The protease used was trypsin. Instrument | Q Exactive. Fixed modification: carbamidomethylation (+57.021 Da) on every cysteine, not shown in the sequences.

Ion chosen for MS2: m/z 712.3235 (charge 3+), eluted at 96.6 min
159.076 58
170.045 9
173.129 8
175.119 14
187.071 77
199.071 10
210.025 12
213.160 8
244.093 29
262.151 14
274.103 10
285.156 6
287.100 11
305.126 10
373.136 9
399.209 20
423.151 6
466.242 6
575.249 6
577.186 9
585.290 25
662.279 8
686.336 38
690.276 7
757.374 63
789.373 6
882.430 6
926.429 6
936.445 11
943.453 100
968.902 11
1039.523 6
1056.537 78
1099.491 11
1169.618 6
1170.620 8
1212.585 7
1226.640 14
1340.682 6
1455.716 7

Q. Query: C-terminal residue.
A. That is arginine (R).

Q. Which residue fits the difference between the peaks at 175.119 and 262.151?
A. Spacing 87.032 -> serine (S), residue mass 87.032.

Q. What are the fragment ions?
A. y1 +R 175.119 | y2 +S 262.151 | y3 +H 399.209 | y4 +W 585.290 | y5 +T 686.336 | y6 +A 757.374 | y7 +W 943.453 | y8 +I 1056.537 | y9 +I 1169.618 | y10 +G 1226.640 | y11 +N 1340.682 | y12 +D 1455.716 | b2 +DA 187.071 | b3 +G 244.093 | b4 +E 373.136 | y7-17 926.429 | a2 159.076 | internal GES 274.103 | internal NGI 285.156 | internal DNG 287.100 | internal SGYD 423.151 | y9 iso1 1170.620

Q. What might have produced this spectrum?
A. DAGESGYDNGIIWATWHSR - very strong

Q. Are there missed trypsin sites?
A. No.

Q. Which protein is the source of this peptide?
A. ribonuclease H (LOC106609923, A0ABM3F5J3), residues 420 to 438; it is shared, with other genes numbering 1.